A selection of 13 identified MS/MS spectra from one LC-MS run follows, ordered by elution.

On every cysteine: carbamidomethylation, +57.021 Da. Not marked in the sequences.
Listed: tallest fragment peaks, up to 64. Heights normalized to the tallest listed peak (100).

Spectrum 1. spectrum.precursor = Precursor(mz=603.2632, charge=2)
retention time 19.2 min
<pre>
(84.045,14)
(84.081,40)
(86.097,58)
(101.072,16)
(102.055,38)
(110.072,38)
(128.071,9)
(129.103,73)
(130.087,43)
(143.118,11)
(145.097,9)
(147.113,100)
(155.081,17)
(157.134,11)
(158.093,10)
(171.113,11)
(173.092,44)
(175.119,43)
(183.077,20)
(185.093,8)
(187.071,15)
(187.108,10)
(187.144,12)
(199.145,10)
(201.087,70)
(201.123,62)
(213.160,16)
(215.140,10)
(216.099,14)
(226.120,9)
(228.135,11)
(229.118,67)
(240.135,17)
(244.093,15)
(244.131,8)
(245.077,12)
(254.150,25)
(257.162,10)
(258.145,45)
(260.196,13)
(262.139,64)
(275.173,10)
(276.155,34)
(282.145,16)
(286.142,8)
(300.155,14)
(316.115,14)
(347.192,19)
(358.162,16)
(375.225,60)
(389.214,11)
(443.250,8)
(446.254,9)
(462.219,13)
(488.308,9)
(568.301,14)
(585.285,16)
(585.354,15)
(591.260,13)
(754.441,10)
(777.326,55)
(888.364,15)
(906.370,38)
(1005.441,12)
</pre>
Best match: EAVEGEEDAEK 0.99
Precursor mass error: +1.9 ppm
What each peak is:
| m/z | ion |
|---|---|
| 84.045 | imm(E-18) |
| 84.081 | imm(K-17) |
| 102.055 | a1 |
| 129.103 | y1-18 |
| 130.087 | y1-17 |
| 147.113 | y1 |
| 173.092 | a2 |
| 183.077 | b2-18 |
| 201.087 | b2 |
| 258.145 | y2-18 |
| 276.155 | y2 |
| 282.145 | b3-18 |
| 300.155 | b3 |
| 316.115 | int. EGE |
| 347.192 | y3 |
| 462.219 | y4 |
| 591.260 | y5 |
| 777.326 | y7 |
| 888.364 | y8-18 |
| 906.370 | y8 |
| 1005.441 | y9 |

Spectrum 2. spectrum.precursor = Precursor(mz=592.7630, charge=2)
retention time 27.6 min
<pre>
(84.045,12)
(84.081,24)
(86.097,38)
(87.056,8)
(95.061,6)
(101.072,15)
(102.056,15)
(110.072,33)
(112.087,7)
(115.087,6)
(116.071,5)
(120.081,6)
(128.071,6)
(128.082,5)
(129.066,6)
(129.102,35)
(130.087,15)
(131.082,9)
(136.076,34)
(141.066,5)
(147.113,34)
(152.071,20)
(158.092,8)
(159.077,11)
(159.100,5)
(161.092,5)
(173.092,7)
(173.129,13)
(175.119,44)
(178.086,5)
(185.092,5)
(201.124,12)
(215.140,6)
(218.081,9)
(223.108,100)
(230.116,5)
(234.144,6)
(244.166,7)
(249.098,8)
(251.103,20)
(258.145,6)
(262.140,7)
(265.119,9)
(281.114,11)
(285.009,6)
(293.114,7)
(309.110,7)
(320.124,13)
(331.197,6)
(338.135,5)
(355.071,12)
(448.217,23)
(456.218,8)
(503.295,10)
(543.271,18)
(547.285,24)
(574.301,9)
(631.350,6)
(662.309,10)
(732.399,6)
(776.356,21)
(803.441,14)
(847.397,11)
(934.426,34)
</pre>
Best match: SYSANDVGSER 0.99
Precursor mass error: +0.8 ppm
What each peak is:
| m/z | ion |
|---|---|
| 84.045 | imm(E-18) |
| 87.056 | imm(N) |
| 102.056 | imm(E) |
| 112.087 | imm(R-17) |
| 136.076 | imm(Y) |
| 158.092 | y1-17 |
| 175.119 | y1 |
| 223.108 | a2 |
| 251.103 | b2 |
| 320.124 | b3-18 |
| 338.135 | b3 |
| 448.217 | y4 |
| 547.285 | y5 |
| 662.309 | y6 |
| 776.356 | y7 |
| 847.397 | y8 |
| 934.426 | y9 |

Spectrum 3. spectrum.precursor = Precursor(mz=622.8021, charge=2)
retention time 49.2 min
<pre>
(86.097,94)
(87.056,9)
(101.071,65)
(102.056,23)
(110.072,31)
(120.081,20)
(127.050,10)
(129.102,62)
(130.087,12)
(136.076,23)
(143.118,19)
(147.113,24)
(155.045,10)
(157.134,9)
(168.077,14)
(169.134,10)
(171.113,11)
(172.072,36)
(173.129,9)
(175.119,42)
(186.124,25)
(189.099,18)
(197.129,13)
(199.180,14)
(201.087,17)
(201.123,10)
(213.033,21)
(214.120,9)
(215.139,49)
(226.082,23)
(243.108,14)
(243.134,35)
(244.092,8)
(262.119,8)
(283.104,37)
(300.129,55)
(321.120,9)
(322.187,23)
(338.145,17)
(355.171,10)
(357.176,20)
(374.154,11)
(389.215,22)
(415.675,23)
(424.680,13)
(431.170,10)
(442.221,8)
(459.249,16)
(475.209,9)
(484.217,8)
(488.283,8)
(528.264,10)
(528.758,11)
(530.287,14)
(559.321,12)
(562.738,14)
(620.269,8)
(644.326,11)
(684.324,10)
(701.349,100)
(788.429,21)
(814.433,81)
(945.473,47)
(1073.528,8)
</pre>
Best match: GNQMLGNAHFR 0.99
Precursor mass error: +1.3 ppm
What each peak is:
| m/z | ion |
|---|---|
| 86.097 | imm(L/I) |
| 87.056 | imm(N) |
| 101.071 | imm(Q) |
| 110.072 | imm(H) |
| 120.081 | imm(F) |
| 143.118 | int. LG-28 |
| 155.045 | b2-17 |
| 171.113 | int. LG |
| 172.072 | b2 |
| 175.119 | y1 |
| 243.108 | int. NQ |
| 283.104 | b3-17 |
| 300.129 | b3 |
| 322.187 | y2 |
| 431.170 | b4 |
| 442.221 | y3-17 |
| 459.249 | y3 |
| 528.758 | y9-17^2 |
| 530.287 | y4 |
| 644.326 | y5 |
| 684.324 | y6-17 |
| 701.349 | y6 |
| 814.433 | y7 |
| 945.473 | y8 |
| 1073.528 | y9 |

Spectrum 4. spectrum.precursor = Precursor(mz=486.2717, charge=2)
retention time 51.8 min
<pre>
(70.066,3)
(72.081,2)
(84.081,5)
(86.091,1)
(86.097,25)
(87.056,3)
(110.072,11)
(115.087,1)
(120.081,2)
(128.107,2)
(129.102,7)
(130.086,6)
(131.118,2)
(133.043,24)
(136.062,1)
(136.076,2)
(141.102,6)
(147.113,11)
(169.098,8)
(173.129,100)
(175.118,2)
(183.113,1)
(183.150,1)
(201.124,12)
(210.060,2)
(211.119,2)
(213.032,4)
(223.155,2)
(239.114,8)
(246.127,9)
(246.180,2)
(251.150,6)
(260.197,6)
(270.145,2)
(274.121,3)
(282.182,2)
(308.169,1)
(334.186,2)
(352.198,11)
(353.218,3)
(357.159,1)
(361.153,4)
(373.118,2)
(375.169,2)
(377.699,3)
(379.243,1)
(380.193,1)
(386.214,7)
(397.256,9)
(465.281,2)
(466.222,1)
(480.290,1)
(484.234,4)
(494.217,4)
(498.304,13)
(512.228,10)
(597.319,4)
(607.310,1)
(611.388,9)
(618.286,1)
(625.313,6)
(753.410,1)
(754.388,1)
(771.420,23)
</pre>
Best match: SLCITHLK 0.99
Precursor mass error: +1.9 ppm
What each peak is:
| m/z | ion |
|---|---|
| 84.081 | imm(K-17) |
| 86.097 | imm(L/I) |
| 110.072 | imm(H) |
| 129.102 | y1-18 |
| 130.086 | y1-17 |
| 133.043 | imm(C(cam)) |
| 147.113 | y1 |
| 173.129 | a2 |
| 183.113 | b2-18 |
| 201.124 | b2 |
| 211.119 | int. TH-28 |
| 223.155 | int. HL-28 |
| 239.114 | int. TH |
| 246.127 | int. LC-28 |
| 251.150 | int. HL |
| 260.197 | y2 |
| 274.121 | int. LC |
| 334.186 | int. ITH-18 |
| 352.198 | int. ITH |
| 357.159 | int. CIT-18 |
| 361.153 | b3 |
| 375.169 | int. CIT |
| 377.699 | y6-17^2 |
| 379.243 | y3-18 |
| 386.214 | y6^2 |
| 397.256 | y3 |
| 465.281 | int. ITHL |
| 480.290 | y4-18 |
| 498.304 | y4 |
| 512.228 | int. CITH |
| 611.388 | y5 |
| 753.410 | y6-18 |
| 754.388 | y6-17 |
| 771.420 | y6 |

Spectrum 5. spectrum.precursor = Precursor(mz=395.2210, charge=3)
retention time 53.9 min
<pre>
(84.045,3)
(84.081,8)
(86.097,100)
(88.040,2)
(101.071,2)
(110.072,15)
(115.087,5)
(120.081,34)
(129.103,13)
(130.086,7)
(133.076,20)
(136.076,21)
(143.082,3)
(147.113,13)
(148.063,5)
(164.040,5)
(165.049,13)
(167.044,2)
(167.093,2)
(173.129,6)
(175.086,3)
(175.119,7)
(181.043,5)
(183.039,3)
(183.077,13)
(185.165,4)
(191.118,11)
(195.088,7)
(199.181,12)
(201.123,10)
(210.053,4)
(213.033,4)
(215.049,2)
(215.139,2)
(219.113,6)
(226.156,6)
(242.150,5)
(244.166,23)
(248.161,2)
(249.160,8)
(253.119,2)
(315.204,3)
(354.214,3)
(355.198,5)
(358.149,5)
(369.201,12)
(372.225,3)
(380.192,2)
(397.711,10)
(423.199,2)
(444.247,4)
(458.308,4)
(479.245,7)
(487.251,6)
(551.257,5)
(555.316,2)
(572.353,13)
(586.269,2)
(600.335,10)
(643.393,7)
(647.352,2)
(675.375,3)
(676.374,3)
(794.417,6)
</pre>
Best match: ILYGHLDQPK 0.99
Precursor mass error: +1.2 ppm
What each peak is:
| m/z | ion |
|---|---|
| 84.045 | imm(Q-17) |
| 84.081 | imm(K-17) |
| 86.097 | imm(L/I) |
| 88.040 | imm(D) |
| 101.071 | imm(Q) |
| 110.072 | imm(H) |
| 129.103 | y1-18 |
| 130.086 | y1-17 |
| 136.076 | imm(Y) |
| 147.113 | y1 |
| 167.093 | int. GH-28 |
| 195.088 | int. GH |
| 199.181 | a2 |
| 226.156 | y2-18 |
| 244.166 | y2 |
| 354.214 | y3-18 |
| 355.198 | y3-17 |
| 358.149 | int. YGH |
| 369.201 | y6^2 |
| 372.225 | y3 |
| 397.711 | y7^2 |
| 423.199 | int. GHLD |
| 479.245 | y8^2 |
| 487.251 | y4 |
| 600.335 | y5 |
| 794.417 | y7 |

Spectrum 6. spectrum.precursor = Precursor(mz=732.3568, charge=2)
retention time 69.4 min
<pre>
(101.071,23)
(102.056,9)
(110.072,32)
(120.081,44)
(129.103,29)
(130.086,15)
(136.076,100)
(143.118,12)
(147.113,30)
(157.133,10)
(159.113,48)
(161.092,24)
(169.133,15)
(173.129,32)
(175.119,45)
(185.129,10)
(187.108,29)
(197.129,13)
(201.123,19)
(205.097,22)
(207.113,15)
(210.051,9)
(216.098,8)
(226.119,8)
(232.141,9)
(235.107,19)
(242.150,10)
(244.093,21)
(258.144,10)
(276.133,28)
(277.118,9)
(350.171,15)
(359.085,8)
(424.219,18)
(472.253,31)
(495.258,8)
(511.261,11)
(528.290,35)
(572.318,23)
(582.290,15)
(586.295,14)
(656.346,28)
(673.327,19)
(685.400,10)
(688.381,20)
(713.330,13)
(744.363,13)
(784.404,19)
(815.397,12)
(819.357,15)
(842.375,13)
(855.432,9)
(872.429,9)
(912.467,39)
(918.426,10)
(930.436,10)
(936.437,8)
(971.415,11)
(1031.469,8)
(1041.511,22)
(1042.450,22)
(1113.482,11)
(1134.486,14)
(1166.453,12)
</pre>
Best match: FGAFEGAQGAPGAQR 0.99
Precursor mass error: +2.5 ppm
What each peak is:
| m/z | ion |
|---|---|
| 101.071 | imm(Q) |
| 102.056 | imm(E) |
| 120.081 | imm(F) |
| 175.119 | y1 |
| 205.097 | b2 |
| 226.119 | int. GAP |
| 276.133 | b3 |
| 511.261 | y5-17 |
| 528.290 | y5 |
| 582.290 | y6-17 |
| 656.346 | y7 |
| 784.404 | y8 |
| 855.432 | y9 |
| 912.467 | y10 |
| 1041.511 | y11 |
Likely also present: SVYAAEEMSAGGYK, charge 2, m/z 731.83; its peaks: y1 147.113, b2 187.108, b3 350.171, y4 424.219, y5 495.258, y7 713.330, y8 842.375, y9 971.415, y10 1042.450, y11 1113.482

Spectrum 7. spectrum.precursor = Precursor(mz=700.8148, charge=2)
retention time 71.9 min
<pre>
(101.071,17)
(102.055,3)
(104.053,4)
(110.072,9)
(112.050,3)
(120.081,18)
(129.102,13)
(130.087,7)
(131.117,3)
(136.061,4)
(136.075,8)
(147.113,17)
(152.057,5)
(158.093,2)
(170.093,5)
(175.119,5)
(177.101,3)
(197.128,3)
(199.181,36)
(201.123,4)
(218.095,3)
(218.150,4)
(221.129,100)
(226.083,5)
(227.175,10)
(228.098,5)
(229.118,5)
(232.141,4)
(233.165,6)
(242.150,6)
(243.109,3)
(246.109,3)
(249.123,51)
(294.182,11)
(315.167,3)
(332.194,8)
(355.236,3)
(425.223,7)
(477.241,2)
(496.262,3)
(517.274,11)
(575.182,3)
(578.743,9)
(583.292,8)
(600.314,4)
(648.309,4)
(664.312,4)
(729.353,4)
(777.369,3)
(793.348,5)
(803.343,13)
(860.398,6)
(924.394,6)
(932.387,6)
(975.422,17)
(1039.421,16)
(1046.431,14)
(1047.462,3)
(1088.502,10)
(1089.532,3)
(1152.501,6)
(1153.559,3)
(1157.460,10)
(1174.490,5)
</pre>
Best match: TFIDMEM(+15.99)GQNAK 0.90 / TFIDM(+15.99)EMGQNAK 0.10
These differ only in where the modification sits.
Precursor mass error: +2.8 ppm
What each peak is under the best match:
| m/z | ion |
|---|---|
| 101.071 | imm(Q) |
| 102.055 | imm(E) |
| 104.053 | imm(M) |
| 120.081 | imm(F) |
| 129.102 | y1-18 |
| 130.087 | y1-17 |
| 147.113 | y1 |
| 201.123 | y2-17 |
| 218.150 | y2 |
| 221.129 | a2 |
| 229.118 | int. ID |
| 243.109 | int. QN |
| 249.123 | b2 |
| 315.167 | y3-17 |
| 332.194 | y3 |
| 517.274 | y5 |
| 600.314 | y6-64 |
| 664.312 | y6 |
| 729.353 | y7-64 |
| 793.348 | y7 |
| 860.398 | y8-64 |
| 924.394 | y8 |
| 975.422 | y9-64 |
| 1039.421 | y9 |
| 1088.502 | y10-64 |
| 1152.501 | y10 |

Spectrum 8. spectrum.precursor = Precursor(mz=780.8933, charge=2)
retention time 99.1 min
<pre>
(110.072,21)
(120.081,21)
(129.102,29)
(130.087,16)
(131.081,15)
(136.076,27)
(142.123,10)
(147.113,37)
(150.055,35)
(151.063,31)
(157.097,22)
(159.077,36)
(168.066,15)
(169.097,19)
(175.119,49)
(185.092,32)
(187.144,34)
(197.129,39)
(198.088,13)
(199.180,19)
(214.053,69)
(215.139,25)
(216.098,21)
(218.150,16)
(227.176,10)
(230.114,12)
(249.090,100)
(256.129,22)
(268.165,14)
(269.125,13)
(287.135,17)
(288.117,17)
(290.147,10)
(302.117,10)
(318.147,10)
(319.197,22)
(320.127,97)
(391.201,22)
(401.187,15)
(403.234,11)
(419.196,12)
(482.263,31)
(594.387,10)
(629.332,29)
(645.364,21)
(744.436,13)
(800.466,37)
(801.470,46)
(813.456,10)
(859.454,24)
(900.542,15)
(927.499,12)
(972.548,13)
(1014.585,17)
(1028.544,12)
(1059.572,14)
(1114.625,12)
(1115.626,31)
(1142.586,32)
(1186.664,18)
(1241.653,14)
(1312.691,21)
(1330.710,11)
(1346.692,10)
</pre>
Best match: TM(+15.99)AVNTNALFYTAK 0.99
Precursor mass error: +4.3 ppm
What each peak is:
| m/z | ion |
|---|---|
| 120.081 | imm(F) |
| 129.102 | y1-18 |
| 130.087 | y1-17 |
| 136.076 | imm(Y) |
| 147.113 | y1 |
| 185.092 | b2-64 |
| 218.150 | y2 |
| 249.090 | b2 |
| 256.129 | b3-64 |
| 269.125 | int. TNA-18 |
| 287.135 | int. TNA |
| 302.117 | b3-18 |
| 318.147 | int. M(+15.99)AV |
| 319.197 | y3 |
| 320.127 | b3 |
| 391.201 | a4 |
| 401.187 | b4-18 |
| 419.196 | b4 |
| 482.263 | y4 |
| 629.332 | y5 |
| 813.456 | y7 |
| 927.499 | y8 |
| 1028.544 | y9 |
| 1142.586 | y10 |
| 1241.653 | y11 |
| 1312.691 | y12 |

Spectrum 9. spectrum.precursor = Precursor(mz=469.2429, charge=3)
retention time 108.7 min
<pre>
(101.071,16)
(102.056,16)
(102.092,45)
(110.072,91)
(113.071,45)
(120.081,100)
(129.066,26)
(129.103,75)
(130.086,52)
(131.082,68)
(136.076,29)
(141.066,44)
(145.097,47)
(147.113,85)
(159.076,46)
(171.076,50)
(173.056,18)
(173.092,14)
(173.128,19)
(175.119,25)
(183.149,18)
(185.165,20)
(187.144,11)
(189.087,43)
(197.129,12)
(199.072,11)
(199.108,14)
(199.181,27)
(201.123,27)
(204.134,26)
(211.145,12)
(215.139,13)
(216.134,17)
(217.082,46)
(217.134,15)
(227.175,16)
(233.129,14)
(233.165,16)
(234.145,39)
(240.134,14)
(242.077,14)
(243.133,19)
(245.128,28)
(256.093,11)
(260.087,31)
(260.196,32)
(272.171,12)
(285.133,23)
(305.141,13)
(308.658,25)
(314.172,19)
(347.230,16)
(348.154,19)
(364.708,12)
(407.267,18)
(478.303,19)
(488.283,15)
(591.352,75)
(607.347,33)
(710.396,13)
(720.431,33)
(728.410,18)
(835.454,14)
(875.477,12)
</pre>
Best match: GTDGSLFHPFLSK 0.99
Precursor mass error: +2.2 ppm
What each peak is:
| m/z | ion |
|---|---|
| 110.072 | imm(H) |
| 120.081 | imm(F) |
| 129.103 | y1-18 |
| 130.086 | y1-17 |
| 131.082 | a2 |
| 141.066 | b2-18 |
| 147.113 | y1 |
| 159.076 | b2 |
| 216.134 | y2-18 |
| 234.145 | y2 |
| 242.077 | int. DGS-18 |
| 256.093 | b3-18 |
| 260.087 | int. DGS |
| 347.230 | y3 |
| 364.708 | y6^2 |
| 591.352 | y5 |
| 710.396 | y6-18 |
| 728.410 | y6 |
| 875.477 | y7 |

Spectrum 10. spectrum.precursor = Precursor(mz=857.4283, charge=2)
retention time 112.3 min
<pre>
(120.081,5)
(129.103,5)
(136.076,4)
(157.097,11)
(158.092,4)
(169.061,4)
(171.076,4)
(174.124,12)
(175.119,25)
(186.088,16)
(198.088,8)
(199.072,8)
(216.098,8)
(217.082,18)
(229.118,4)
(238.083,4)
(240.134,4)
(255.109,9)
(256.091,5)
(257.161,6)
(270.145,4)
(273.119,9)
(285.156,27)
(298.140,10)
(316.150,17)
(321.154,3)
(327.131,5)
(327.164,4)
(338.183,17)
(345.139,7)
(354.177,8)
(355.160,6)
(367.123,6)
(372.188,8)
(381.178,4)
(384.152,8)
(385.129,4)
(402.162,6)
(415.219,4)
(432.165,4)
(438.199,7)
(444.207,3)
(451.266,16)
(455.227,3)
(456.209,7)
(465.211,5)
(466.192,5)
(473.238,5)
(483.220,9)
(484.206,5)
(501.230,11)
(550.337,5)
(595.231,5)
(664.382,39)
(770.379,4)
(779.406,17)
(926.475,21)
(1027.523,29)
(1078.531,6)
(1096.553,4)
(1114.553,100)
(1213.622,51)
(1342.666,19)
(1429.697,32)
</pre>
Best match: VGQSEVSTFDNVIYR 0.99
Precursor mass error: +3.0 ppm
What each peak is:
| m/z | ion |
|---|---|
| 120.081 | imm(F) |
| 129.103 | a2 |
| 136.076 | imm(Y) |
| 157.097 | b2 |
| 158.092 | y1-17 |
| 175.119 | y1 |
| 186.088 | int. GQ |
| 198.088 | int. QS-18 |
| 199.072 | int. SE-18 |
| 216.098 | int. QS |
| 217.082 | int. SE |
| 229.118 | int. EV |
| 255.109 | int. GQS-18 |
| 257.161 | a3 |
| 273.119 | int. GQS |
| 285.156 | b3 |
| 298.140 | int. SEV-18 |
| 316.150 | int. SEV |
| 321.154 | y2-17 |
| 327.131 | int. QSE-18 |
| 338.183 | y2 |
| 345.139 | int. QSE |
| 354.177 | b4-18 |
| 355.160 | b4-17 |
| 372.188 | b4 |
| 402.162 | int. GQSE |
| 444.207 | int. QSEV |
| 451.266 | y3 |
| 455.227 | y7-17^2 |
| 473.238 | a5 |
| 483.220 | b5-18 |
| 484.206 | b5-17 |
| 501.230 | b5 |
| 550.337 | y4 |
| 664.382 | y5 |
| 779.406 | y6 |
| 926.475 | y7 |
| 1027.523 | y8 |
| 1096.553 | y9-18 |
| 1114.553 | y9 |
| 1213.622 | y10 |
| 1342.666 | y11 |
| 1429.697 | y12 |

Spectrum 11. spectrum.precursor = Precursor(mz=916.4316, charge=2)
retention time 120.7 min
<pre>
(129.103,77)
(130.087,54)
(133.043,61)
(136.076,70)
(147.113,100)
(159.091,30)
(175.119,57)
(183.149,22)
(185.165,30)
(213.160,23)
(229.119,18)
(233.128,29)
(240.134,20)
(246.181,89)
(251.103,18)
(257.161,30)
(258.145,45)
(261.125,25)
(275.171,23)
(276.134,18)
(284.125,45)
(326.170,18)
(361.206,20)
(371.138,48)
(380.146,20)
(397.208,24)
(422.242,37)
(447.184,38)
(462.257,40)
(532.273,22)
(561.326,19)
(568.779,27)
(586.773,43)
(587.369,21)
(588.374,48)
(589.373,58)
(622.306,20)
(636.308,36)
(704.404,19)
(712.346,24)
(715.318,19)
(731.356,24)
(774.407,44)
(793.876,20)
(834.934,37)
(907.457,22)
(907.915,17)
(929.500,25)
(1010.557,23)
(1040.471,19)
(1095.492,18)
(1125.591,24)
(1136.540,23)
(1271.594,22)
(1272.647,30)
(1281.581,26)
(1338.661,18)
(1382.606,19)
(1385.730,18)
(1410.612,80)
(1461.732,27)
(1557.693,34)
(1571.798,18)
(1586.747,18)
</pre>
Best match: (-17.03)-QVCPLDNREWEFQK 0.99
Precursor mass error: +6.9 ppm
What each peak is:
| m/z | ion |
|---|---|
| 129.103 | y1-18 |
| 130.087 | y1-17 |
| 133.043 | imm(C(cam)) |
| 147.113 | y1 |
| 159.091 | imm(W) |
| 257.161 | y2-18 |
| 258.145 | y2-17 |
| 275.171 | y2 |
| 326.170 | int. PLD |
| 371.138 | b3 |
| 422.242 | y3 |
| 568.779 | y8^2 |
| 731.356 | y11^2 |
| 907.915 | precursor-17^2 |
| 1095.492 | b9 |
| 1136.540 | y8 |
| 1281.581 | b10 |
| 1410.612 | b11 |
| 1461.732 | y11 |
| 1557.693 | b12 |

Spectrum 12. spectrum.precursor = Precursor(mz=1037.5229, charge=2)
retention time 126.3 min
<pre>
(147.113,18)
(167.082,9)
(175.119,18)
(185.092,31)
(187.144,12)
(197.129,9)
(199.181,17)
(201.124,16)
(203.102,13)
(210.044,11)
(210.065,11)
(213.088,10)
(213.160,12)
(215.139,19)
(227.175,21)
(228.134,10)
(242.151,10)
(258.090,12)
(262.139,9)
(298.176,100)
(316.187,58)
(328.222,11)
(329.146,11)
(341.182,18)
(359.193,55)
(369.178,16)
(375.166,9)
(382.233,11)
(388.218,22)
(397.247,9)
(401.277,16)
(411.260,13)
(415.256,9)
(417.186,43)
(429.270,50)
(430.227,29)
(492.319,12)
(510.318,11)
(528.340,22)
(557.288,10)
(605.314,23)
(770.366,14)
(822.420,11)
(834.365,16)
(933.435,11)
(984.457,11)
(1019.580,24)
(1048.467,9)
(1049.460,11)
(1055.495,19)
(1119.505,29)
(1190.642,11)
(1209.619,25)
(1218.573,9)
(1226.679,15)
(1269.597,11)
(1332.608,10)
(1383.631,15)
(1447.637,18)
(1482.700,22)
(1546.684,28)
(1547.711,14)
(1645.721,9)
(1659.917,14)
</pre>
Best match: TTLLVVDNVADVM(+15.99)QEAPDK 0.99
Precursor mass error: +0.6 ppm
What each peak is:
| m/z | ion |
|---|---|
| 147.113 | y1 |
| 185.092 | b2-18 |
| 187.144 | int. TL-28 |
| 197.129 | int. TL-18 |
| 199.181 | int. LL-28 |
| 203.102 | b2 |
| 213.088 | int. PD |
| 213.160 | int. LV |
| 215.139 | int. TL |
| 227.175 | int. LL |
| 262.139 | y2 |
| 298.176 | b3-18 |
| 316.187 | b3 |
| 328.222 | int. TLL |
| 329.146 | int. VDN |
| 341.182 | y3-18 |
| 359.193 | y3 |
| 401.277 | a4 |
| 411.260 | b4-18 |
| 429.270 | b4 |
| 430.227 | y4 |
| 528.340 | b5 |
| 770.366 | y7-64 |
| 834.365 | y7 |
| 933.435 | y8 |
| 984.457 | y9-64 |
| 1048.467 | y9 |
| 1055.495 | y10-64 |
| 1119.505 | y10 |
| 1218.573 | y11 |
| 1332.608 | y12 |
| 1383.631 | y13-64 |
| 1447.637 | y13 |
| 1482.700 | y14-64 |

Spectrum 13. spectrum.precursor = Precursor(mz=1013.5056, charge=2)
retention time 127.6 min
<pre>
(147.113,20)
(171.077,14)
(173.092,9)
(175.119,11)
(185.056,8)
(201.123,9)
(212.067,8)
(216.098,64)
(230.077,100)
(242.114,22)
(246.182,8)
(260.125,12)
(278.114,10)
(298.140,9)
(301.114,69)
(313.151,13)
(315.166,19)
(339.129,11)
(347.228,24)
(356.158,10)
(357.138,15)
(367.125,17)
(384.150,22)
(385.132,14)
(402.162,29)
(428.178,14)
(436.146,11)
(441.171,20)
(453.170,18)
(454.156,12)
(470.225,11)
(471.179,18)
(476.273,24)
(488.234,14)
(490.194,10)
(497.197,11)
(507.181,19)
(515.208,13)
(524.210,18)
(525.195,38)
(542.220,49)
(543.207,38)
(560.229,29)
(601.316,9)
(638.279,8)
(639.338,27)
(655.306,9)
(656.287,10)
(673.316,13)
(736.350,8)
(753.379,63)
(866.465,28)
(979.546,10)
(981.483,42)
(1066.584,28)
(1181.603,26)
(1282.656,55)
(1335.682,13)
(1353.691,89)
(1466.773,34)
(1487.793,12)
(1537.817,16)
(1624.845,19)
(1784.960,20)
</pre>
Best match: DNATSAIATDSLINYETVK 0.99
Precursor mass error: +3.2 ppm
What each peak is:
| m/z | ion |
|---|---|
| 147.113 | y1 |
| 173.092 | int. AT |
| 201.123 | int. SL |
| 212.067 | b2-18 |
| 230.077 | b2 |
| 242.114 | int. ATS-18 |
| 246.182 | y2 |
| 260.125 | int. ATS |
| 278.114 | int. NY |
| 301.114 | b3 |
| 347.228 | y3 |
| 384.150 | b4-18 |
| 385.132 | b4-17 |
| 402.162 | b4 |
| 471.179 | b5-18 |
| 476.273 | y4 |
| 542.220 | b6-18 |
| 543.207 | b6-17 |
| 560.229 | b6 |
| 639.338 | y5 |
| 655.306 | b7-18 |
| 656.287 | b7-17 |
| 673.316 | b7 |
| 736.350 | y6-17 |
| 753.379 | y6 |
| 866.465 | y7 |
| 979.546 | y8 |
| 1066.584 | y9 |
| 1181.603 | y10 |
| 1282.656 | y11 |
| 1335.682 | y12-18 |
| 1353.691 | y12 |
| 1466.773 | y13 |
| 1537.817 | y14 |
| 1624.845 | y15 |

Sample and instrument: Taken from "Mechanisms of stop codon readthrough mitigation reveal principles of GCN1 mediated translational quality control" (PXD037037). Species in the dataset: Caenorhabditis elegans and Homo sapiens. Proteins were digested with trypsin. Measured on Q Exactive HF (HCD).